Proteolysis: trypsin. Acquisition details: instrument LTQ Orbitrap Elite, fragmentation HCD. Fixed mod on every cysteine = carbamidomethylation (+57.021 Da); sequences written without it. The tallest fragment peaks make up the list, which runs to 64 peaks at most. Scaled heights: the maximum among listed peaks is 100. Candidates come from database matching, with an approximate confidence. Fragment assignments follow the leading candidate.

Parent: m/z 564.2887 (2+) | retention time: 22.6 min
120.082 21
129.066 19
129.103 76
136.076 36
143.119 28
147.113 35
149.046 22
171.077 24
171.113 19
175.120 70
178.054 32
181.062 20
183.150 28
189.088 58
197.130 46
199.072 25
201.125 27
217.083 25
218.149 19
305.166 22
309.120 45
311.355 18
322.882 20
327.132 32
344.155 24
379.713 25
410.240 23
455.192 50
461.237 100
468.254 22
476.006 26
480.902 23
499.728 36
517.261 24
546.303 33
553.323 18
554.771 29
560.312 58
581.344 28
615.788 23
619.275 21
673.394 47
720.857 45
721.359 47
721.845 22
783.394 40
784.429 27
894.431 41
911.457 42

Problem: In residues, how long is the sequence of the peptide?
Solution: 10 residues long.

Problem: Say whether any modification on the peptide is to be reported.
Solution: Yes, report cyclisation to pyroglutamate on the N-terminus.

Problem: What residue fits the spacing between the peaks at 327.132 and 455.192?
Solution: Between the peaks lies a gap of 128.060, matching glutamine (Q), for which the residue mass is 128.059.

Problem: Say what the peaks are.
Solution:
461.237 → y4+
129.103 → y1-H2O+
560.312 → y5+
455.192 → b4+
673.394 → y6+
309.120 → b3-H2O+
147.113 → y1+
327.132 → b3+
784.429 → y7-NH3+
201.125 → y2-NH3+
199.072 → b2+
344.155 → int(SQQ)
171.077 → a2+
181.062 → b2-H2O+
218.149 → y2+

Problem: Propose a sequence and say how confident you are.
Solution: [Gln->pyro-Glu]-QSQQLVDQAK
Estimated confidence: high